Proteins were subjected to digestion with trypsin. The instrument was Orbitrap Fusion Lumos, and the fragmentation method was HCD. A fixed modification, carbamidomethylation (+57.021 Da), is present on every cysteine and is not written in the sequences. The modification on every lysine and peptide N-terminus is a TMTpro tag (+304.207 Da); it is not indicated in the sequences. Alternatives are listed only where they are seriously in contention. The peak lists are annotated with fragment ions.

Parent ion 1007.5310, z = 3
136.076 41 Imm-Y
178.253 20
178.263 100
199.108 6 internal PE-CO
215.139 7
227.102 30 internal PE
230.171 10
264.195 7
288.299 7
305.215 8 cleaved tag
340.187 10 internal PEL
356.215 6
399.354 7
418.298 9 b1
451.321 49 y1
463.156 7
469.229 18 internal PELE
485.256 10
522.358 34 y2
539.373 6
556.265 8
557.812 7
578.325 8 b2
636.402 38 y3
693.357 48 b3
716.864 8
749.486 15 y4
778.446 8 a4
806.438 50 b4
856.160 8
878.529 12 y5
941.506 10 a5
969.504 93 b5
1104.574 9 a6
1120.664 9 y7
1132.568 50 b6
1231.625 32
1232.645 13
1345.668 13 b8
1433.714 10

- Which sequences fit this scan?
  LCDLYYVNSPELELEELNAK (confident, 99%)

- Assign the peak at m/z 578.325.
  The peak at m/z 578.325 comes from b2, that is, the first 2 residues (LC), charge 1+.

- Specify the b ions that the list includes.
  b1, b2, b3, b4, b5, b6 and b8.

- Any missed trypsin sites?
  It has none.

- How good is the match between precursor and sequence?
  Theoretical m/z = 1007.5309, thus error = +0.1 ppm.